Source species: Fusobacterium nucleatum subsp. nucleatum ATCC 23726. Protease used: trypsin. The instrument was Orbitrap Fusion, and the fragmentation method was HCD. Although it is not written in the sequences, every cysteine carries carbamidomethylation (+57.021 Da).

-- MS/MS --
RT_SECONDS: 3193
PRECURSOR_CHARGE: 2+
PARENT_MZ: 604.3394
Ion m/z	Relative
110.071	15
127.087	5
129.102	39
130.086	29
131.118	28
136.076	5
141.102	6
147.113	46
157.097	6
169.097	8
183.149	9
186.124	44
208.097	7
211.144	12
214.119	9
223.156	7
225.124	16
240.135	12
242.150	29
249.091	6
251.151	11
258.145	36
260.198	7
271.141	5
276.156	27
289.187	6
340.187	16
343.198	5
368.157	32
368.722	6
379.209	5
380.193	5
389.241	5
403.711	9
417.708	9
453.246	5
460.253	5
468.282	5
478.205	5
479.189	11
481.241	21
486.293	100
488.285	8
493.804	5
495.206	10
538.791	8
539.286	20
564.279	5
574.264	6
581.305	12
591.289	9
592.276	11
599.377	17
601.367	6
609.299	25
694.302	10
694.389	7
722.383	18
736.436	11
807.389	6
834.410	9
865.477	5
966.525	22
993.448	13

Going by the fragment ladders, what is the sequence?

The neutral mass is 1206.664 Da for the 2+ precursor at m/z 604.3394.

Series: y; read from: C-terminus; start: water plus a proton (19.018):
y1 147.113: +128.095 = K
y2 276.156: +129.043 = E
y3 389.241: +113.085 = L/I
y4 486.293: +97.052 = P
y5 599.377: +113.084 = L/I
y6 736.436: +137.059 = H
y7 865.477: +129.041 = E
y8 966.525: +101.048 = T
Between the last y ion and the whole peptide (MH+): 241.15 = possibly L/I + Q (order not shown)

b ladder (N-terminus first), start = proton (1.007):
b2 242.150: +241.143 = possibly L/I + Q (order not shown)
b3 343.198: +101.048 = T
b5 609.299: +266.101 = possibly E + H (order not shown)
b6 722.383: +113.084 = L/I

Combined: <gap 241.143>TEHLPLEK. These steps give only the mass of each gap. Each L may be isoleucine.

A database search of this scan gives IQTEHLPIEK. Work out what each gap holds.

IQ weighs 241.143, for the gap of 241.143.
Total: 1206.661 Da calculated, 1206.664 Da from the precursor.

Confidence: near certain
Assignments: 486.293 [y4+], 147.113 [y1+], 129.102 [y1-H2O+], 258.145 [y2-H2O+], 368.157 [internal TEH], 130.086 [y1-NH3+], 242.150 [b2+], 276.156 [y2+], 609.299 [b5+], 966.525 [y8+], 481.241 [internal TEHL], 539.286 [y9-NH3++], 722.383 [b6+], 599.377 [y5+], 225.124 [b2-NH3+], 340.187 [internal PIE], 110.071 [Imm-H], 211.144 [internal LP], 581.305 [a5+], 592.276 [b5-NH3+], 251.151 [internal HL], 736.436 [y6+], 183.149 [internal LP-CO], 591.289 [b5-H2O+], 538.791 [y9-H2O++], 694.389 [a6+], 223.156 [internal HL-CO], 368.722 [y6++], 343.198 [b3+], 389.241 [y3+], 380.193 [internal EHL], 468.282 [y4-H2O+], 865.477 [y7+]